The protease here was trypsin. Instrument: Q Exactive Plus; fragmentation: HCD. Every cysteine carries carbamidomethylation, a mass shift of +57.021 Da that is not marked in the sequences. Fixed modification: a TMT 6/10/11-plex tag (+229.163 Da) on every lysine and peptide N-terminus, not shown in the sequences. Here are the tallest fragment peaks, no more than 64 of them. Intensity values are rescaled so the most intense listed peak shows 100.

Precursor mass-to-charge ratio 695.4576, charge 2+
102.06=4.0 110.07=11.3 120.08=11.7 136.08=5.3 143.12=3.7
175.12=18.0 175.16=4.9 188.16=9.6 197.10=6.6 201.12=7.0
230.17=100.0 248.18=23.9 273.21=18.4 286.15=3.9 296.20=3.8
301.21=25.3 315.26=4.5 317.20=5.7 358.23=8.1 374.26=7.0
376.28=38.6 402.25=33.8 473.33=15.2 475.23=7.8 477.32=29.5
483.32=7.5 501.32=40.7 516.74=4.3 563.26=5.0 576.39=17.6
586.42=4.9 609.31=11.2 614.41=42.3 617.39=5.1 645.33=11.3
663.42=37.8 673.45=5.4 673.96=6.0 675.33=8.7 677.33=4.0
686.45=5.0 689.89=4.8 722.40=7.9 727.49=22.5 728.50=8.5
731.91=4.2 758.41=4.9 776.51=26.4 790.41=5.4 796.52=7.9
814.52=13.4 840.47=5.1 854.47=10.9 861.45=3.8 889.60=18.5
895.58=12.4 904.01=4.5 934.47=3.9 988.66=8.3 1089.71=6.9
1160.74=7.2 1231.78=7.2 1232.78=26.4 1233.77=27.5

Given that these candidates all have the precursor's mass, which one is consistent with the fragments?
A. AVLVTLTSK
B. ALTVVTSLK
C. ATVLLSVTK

ATVLLSVTK, option C.

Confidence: 0.99
Identified fragments: 376.28 is y1; 477.32 is y2; 576.39 is y3; 663.42 is y4; 776.51 is y5; 889.60 is y6; 988.66 is y7; 1089.71 is y8; 301.21 is b1; 402.25 is b2; 501.32 is b3; 614.41 is b4; 727.49 is b5; 814.52 is b6; 483.32 is b3-H2O; 796.52 is b6-H2O; 895.58 is b7-H2O; 273.21 is a1; 374.26 is a2; 473.33 is a3; 686.45 is parent-H2O^2+; 201.12 is internal TV; 230.17 is cleaved tag